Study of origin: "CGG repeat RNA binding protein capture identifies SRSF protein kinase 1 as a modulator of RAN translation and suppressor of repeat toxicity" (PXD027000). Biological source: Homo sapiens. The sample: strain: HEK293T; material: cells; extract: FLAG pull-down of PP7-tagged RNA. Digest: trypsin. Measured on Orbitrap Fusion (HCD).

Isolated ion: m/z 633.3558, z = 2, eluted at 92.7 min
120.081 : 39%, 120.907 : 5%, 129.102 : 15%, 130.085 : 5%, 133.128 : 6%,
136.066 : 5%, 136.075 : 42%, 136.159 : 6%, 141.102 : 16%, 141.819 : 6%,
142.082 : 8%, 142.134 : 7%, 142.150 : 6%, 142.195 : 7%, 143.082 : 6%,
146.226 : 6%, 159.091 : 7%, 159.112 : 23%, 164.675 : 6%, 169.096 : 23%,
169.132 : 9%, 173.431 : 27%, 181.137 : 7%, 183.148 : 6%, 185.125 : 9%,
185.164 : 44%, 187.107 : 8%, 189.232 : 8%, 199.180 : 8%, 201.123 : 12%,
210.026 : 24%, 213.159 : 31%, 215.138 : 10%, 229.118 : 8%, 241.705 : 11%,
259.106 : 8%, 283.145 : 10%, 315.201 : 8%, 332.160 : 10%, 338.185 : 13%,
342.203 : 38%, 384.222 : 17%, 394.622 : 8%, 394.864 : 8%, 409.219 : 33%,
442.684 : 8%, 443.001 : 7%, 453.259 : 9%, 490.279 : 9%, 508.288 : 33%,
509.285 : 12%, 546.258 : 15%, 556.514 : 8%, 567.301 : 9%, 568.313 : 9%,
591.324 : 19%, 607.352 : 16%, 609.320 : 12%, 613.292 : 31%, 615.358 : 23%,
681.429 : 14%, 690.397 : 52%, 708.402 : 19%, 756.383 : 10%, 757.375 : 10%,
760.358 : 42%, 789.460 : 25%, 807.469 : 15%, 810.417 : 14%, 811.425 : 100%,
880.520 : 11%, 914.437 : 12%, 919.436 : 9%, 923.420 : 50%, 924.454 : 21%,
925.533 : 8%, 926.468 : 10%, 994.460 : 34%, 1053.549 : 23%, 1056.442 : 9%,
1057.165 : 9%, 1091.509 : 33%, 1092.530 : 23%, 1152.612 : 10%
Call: IVEIPFNSTNK[+4.0251] - high
Elemental formula: C57H88[2H]4N14O18
Precursor error: +0.4 ppm
Intensity explained: 22%
Bond coverage: 6 of 10
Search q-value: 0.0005
Protein's organism: Homo sapiens
Order taken from the database: P5-F6, S8-K11
What each peak is:
811.425  y7
185.164  a2
120.081  Imm-F
342.203  b3
213.159  b2
1053.549  y9
1152.612  y10
567.301  y5
453.259  y4
133.128  y1-H2O